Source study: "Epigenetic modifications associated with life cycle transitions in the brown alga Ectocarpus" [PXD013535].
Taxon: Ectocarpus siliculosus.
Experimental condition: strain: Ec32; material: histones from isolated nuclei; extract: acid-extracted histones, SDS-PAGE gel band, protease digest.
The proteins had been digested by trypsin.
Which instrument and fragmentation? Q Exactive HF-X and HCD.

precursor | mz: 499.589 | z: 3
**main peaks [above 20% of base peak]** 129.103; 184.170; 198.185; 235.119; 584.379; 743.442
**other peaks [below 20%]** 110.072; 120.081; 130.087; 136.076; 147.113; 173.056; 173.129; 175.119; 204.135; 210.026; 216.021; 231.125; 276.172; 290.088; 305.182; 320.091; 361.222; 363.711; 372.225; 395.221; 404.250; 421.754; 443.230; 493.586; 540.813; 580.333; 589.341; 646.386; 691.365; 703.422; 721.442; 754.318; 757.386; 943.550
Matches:
1. N[+0.9840]GM[+15.9949]PHTVPNKVTGK, confident, 99%
Chemical formula: C63H105N19O21S
From protein: Small ribosomal subunit protein uS5 (Esi_0345_0012, D7FYI4)
Observed mass: 1495.745 Da
Residues whose order the peaks leave open: N9-K10
Fragment matches: 110.072 H immonium, 129.103 y1-18, 130.087 y1-17, 147.113 y1, 173.056 b2, 204.135 y2, 305.182 y3, 320.091 b3, 363.711 y7-17^2+, 372.225 y7^2+, 404.250 y4, 421.754 y8^2+, 493.586 prec-18^3+, 540.813 y10^2+, 580.333 y11-18^2+, 589.341 y11^2+, 646.386 y6, 691.365 y13^2+, 743.442 y7, 754.318 b7, 943.550 y9